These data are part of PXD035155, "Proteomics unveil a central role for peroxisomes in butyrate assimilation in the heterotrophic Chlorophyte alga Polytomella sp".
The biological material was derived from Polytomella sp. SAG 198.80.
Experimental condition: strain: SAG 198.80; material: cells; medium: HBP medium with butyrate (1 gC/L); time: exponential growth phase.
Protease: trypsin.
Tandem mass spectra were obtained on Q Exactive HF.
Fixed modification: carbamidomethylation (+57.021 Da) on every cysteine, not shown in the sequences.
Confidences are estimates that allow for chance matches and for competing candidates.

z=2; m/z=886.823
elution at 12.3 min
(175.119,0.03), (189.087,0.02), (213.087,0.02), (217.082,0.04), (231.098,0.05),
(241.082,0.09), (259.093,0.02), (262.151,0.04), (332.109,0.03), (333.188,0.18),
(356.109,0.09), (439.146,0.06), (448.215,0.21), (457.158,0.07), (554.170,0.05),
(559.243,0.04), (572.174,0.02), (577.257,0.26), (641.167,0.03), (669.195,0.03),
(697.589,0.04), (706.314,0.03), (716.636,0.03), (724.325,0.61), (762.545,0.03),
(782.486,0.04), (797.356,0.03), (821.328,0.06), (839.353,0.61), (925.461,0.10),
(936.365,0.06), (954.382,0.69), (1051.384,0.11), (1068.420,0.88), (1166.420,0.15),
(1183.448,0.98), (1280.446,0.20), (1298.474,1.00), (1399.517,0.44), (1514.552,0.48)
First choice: EEDTDDNDDFEDASR 0.99
Matched intensity: 89%
Peak labels: 175.119 -> y1; 189.087 -> int(DT-28); 217.082 -> int(DT); 231.098 -> a2; 241.082 -> b2-18; 259.093 -> b2; 262.151 -> y2; 332.109 -> int(DTD); 333.188 -> y3; 356.109 -> b3-18; 448.215 -> y4; 457.158 -> b4-18; 559.243 -> y5-18; 577.257 -> y5; 706.314 -> y6-18; 724.325 -> y6; 839.353 -> y7; 936.365 -> y8-18; 954.382 -> y8; 1068.420 -> y9; 1166.420 -> y10-17; 1183.448 -> y10; 1298.474 -> y11; 1399.517 -> y12; 1514.552 -> y13